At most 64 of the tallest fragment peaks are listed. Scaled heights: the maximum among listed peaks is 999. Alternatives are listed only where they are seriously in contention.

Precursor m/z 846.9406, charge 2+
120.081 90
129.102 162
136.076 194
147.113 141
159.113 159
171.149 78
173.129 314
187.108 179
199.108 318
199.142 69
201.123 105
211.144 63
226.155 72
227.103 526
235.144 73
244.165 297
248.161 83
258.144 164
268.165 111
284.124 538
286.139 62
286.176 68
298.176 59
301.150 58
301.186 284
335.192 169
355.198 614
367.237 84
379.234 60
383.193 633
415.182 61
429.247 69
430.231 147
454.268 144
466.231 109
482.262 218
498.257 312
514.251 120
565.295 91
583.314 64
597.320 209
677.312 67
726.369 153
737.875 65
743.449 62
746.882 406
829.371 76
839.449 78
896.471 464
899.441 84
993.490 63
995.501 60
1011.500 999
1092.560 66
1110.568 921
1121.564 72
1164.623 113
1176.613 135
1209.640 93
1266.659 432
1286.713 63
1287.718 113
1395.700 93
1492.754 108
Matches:
#1 SLPEGVVN(deam)GIEVYSTK	99%
Formula: C75H121N17O27 | Calculated monoisotopic mass: 1691.8618 Da | Precursor error: +2.9 ppm | Matched intensity: 69% | Backbone bonds with an ion: 14 of 15 | Order not fixed by the main ion series: S1-L2
Ion assignments: y1-H2O 129.10, immonium Y 136.08, y1 147.11, a2 173.13, PE-CO internal 199.11, b2 201.12, LP internal 211.14, PE internal 227.10, y2 248.16, PEG internal 284.12, EGV internal 286.14, b3 298.18, y3 335.19, PEGV internal 383.19, N(deam)GIE internal 415.18, b5-H2O 466.23, PEGVV internal 482.26, y4 498.26, b6-H2O 565.30, b6 583.31, y5 597.32, y6 726.37, y14-H2O²⁺ 737.88, y14²⁺ 746.88, y7 839.45, y8 896.47, y9-H2O 993.49, y9 1011.50, y10-H2O 1092.56, y10 1110.57, y11 1209.64, y12 1266.66, y13 1395.70, y14 1492.75

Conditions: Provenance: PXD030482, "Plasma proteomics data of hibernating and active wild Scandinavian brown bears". The sample derives from Ursus arctos arctos. Conditions of this sample: material: blood plasma (EDTA); extract: 50K MWCO filter permeate. The digestion used trypsin. Instrument and fragmentation method: Q Exactive HF, HCD.